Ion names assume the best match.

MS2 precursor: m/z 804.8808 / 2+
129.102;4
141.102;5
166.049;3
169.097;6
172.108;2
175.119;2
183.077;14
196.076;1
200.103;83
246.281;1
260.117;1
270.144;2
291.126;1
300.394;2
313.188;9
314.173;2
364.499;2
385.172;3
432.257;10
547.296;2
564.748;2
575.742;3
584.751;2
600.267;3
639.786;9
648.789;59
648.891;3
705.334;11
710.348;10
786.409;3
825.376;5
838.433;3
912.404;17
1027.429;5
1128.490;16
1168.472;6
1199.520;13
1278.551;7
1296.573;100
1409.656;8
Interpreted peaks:
432.257: y3+ +REK
710.348: y5+ +YD
825.376: y6+ +D
912.404: y7+ +S
1027.429: y8+ +D
1128.490: y9+ +T
564.748: y9++
1199.520: y10+ +A
600.267: y10++
1296.573: y11+ +P
648.789: y11++
1409.656: y12+ +I
705.334: y12++
200.103: b2+ +AQ
313.188: b3+ +I
129.102: y1-H2O+
1278.551: y11-H2O+
639.786: y11-H2O++
183.077: b2-NH3+
172.108: a2+
141.102: PA-CO internal
169.097: PA internal
270.144: PAT internal
385.172: PATD internal
Ranking:
1) AQIPATDSDYDREK (prob. 99%)
Elemental formula: C67H105N19O27; Calculated mass: 1607.7427 Da; Mass error: +2.7 ppm; From protein: Chaperonin GroEL (groL, E6MF26); Neutral mass: 1607.747 Da; Residues whose order the peaks leave open: A1-Q2, Y10-D11, R12-K14

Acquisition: The study's record names Anaerostipes caccae and Pseudoramibacter alactolyticus. Sample conditions: material: cells; time: mid-exponential phase. Digestion enzyme: trypsin. These are HCD spectra acquired on Q Exactive.